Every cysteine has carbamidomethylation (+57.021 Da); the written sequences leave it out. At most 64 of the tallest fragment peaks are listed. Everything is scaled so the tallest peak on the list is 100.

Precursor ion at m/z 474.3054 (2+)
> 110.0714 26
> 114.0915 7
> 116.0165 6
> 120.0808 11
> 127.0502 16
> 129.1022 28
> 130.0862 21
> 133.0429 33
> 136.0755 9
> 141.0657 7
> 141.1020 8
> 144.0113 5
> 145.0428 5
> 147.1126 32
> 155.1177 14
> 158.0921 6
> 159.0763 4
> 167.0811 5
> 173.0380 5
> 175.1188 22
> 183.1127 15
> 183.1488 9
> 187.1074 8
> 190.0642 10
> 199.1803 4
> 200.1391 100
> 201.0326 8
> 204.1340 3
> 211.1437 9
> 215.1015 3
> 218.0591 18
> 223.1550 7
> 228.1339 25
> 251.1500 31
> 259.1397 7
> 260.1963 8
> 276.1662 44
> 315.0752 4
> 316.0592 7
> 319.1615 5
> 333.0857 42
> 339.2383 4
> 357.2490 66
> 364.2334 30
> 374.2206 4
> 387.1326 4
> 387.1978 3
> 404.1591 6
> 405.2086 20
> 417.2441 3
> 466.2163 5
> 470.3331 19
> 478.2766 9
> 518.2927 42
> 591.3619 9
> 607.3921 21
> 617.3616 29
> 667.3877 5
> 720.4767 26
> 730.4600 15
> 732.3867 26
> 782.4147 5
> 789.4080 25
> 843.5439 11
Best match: NIIHLPLK (confident)
Modifications: none
Chemical formula: C45H78N12O10
Calculated mass: 946.5964 Da
Intensity explained: 41%
Observed mass: 946.596 Da
Residues the ladder does not order: N1-I2
What each peak is: y1 147.1126 | y2 260.1963 | y3 357.2490 | y4 470.3331 | y5 607.3921 | y6 720.4767 | b2 228.1339 | b4 478.2766 | b5 591.3619 | y1-H2O 129.1022 | y1-NH3 130.0862 | y3-H2O 339.2383 | a2 200.1391 | internal IIH 364.2334 | imm. H 110.0714

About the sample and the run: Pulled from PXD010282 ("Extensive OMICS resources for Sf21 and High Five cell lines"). Species listed for the study: Spodoptera frugiperda and Trichoplusia ni. Experimental condition: strain: Sf21; material: cells; extract: tryptic peptides, high pH reversed-phase prefractionated; method: MaxQuant Andromeda peak list, HCD FTMS. enzyme=trypsin. Peaks come from MaxQuant's processed lists, in which most multiply charged fragments are given as 1+.